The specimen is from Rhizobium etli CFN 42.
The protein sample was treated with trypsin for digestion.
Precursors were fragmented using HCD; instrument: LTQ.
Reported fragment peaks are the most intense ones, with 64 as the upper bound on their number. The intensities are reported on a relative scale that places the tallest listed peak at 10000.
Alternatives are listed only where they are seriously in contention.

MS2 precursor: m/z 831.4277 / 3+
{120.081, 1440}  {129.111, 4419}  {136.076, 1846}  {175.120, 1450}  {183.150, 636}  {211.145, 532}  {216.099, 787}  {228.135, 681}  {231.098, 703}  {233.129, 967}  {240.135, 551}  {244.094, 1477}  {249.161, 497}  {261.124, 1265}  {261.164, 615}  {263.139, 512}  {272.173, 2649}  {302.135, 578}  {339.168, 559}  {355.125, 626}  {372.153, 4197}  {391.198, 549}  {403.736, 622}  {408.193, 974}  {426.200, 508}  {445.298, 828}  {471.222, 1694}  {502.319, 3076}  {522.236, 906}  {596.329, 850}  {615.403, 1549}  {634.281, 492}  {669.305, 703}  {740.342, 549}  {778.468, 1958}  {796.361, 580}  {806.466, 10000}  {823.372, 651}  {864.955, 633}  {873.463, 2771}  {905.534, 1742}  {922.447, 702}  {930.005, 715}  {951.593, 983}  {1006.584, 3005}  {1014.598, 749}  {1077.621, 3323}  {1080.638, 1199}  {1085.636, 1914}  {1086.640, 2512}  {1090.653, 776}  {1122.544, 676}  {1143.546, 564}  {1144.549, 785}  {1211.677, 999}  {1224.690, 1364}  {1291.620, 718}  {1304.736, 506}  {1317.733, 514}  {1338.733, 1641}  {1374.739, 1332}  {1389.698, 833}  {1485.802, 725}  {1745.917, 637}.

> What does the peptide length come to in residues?
Peptide length = 21 residues.

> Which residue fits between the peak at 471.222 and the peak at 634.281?
With a residue mass of 163.063, tyrosine (Y) matches the gap of 163.059.

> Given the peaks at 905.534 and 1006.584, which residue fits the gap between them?
A gap of 101.050 fits threonine (T), residue mass 101.048.

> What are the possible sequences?
NEQVYLPYFNFATVPLGHNLR
P(correct): 0.99

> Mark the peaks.
806.466 y(7); 372.153 b(3); 1077.621 y(10); 1006.584 y(9); 873.463 y(15)²⁺; 136.076 imm Y; 905.534 y(8); 471.222 b(4); 1338.733 y(12); 244.094 b(2); 175.120 y(1); 120.081 imm F; 1224.690 y(11); 261.124 int. PY; 408.193 int. PYF; 233.129 int. PY-CO; 522.236 int. PYFN; 596.329 y(5); 216.099 a(2); 1485.802 y(13); 930.005 y(16)²⁺; 669.305 int. PYFNF; 228.135 int. QV; 1745.917 y(15); 183.150 int. LP-CO; 864.955 y(15)-NH3²⁺; 355.125 b(3)-NH3; 403.736 y(7)²⁺; 740.342 int. PYFNFA; 391.198 int. QVY; 211.145 int. LP; 263.139 int. VY; 634.281 b(5)

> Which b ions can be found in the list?
b2, b3, b4 and b5.

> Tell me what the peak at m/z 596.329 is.
m/z 596.329 is labelled y(5), which refers to the last 5 residues (GHNLR), charge 1+.

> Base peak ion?
The ion y(7) accounts for m/z 806.466: the last 7 residues (PLGHNLR), charge 1+.